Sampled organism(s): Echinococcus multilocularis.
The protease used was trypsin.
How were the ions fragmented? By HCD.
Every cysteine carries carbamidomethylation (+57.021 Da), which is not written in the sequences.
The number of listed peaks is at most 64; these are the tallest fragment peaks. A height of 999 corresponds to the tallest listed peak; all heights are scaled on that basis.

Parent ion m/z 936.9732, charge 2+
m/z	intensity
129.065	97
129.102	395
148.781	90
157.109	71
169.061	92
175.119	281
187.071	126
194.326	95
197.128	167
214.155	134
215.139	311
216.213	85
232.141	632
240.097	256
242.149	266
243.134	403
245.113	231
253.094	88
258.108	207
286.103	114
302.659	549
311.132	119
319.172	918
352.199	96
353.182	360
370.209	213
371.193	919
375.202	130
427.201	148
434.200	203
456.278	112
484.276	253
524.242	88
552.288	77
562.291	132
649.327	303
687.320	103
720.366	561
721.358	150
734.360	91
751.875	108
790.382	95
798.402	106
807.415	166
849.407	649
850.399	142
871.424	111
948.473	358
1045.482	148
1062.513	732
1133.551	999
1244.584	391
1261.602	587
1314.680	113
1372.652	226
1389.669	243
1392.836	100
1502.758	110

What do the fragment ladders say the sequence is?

A neutral mass of 1871.932 Da follows from the precursor at m/z 936.9732 with charge 2+.

y ions read from the C-terminal end; the starting point is water plus a proton (19.018):
y1 175.119: +156.101 = R
y2 232.141: +57.022 = G
y3 319.172: +87.031 = S
y4 434.200: +115.028 = D
y5 562.291: +128.091 = K
y6 649.327: +87.036 = S
y7 720.366: +71.039 = A
y8 849.407: +129.041 = E
y9 948.473: +99.066 = V
y10 1062.513: +114.040 = N
y11 1133.551: +71.038 = A
y12 1261.602: +128.051 = Q
y13 1389.669: +128.067 = Q
y14 1502.758: +113.089 = L/I
Subtract the last y ion from the whole peptide (MH+): 370.18 = an unread stretch

Stepping through the b ions from the N-terminus, beginning from a proton (1.007):
b2 243.134: +242.127 = tentatively E + L/I, or K + N, order unknown
b3 371.193: +128.059 = Q
b4 484.276: +113.083 = L/I

Together the steps give [242.127 Da]QLQQANVEASKDSGR, with each open stretch written as its mass. Any L could be I.

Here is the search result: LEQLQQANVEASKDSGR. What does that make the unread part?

LE accounts for the 242.127 gap (calc. 242.127).
Calculated mass 1871.934 Da; observed 1871.932 Da.

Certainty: 0.99
Peak identities: y1 175.12, y2 232.14, y3 319.17, y4 434.20, y5 562.29, y6 649.33, y7 720.37, y8 849.41, y9 948.47, y10 1062.51, y11 1133.55, y12 1261.60, y13 1389.67, y14 1502.76, y14++ 751.88, b2 243.13, b3 371.19, b4 484.28, y1-H2O 157.11, y10-NH3 1045.48, y12-NH3 1244.58, y13-NH3 1372.65, y16-H2O++ 871.42, b3-H2O 353.18, a2 215.14, a4 456.28, int. QL-CO 214.16, int. EQ-H2O 240.10, int. QL 242.15, int. EQ 258.11, int. QLQ 370.21